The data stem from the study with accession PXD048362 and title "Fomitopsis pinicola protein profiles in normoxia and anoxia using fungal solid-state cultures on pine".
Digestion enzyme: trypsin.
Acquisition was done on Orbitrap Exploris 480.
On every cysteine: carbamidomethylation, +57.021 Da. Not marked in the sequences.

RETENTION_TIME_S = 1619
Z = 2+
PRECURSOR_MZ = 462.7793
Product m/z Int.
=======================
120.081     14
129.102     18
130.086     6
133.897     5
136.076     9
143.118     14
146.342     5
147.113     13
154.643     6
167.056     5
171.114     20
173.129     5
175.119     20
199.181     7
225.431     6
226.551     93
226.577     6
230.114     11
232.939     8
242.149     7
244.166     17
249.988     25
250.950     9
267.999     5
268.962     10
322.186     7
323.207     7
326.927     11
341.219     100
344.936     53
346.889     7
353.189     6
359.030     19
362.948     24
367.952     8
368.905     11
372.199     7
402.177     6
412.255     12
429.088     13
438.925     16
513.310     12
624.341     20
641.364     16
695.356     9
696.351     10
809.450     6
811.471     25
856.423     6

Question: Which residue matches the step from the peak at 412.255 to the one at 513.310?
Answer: gap=101.055; residue=threonine (T); residue mass=101.048

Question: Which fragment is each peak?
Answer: 147.113 y1 +K, 244.166 y2 +P, 341.219 y3 +P, 641.364 y6 +QTA, 811.471 y8 +GL, 171.114 b2 +LG, 412.255 b4 +LQ, 513.310 b5 +T, 129.102 y1-H2O, 130.086 y1-NH3, 323.207 y3-H2O, 624.341 y6-NH3, 143.118 a2

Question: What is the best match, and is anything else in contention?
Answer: LGLQTAPPK 99%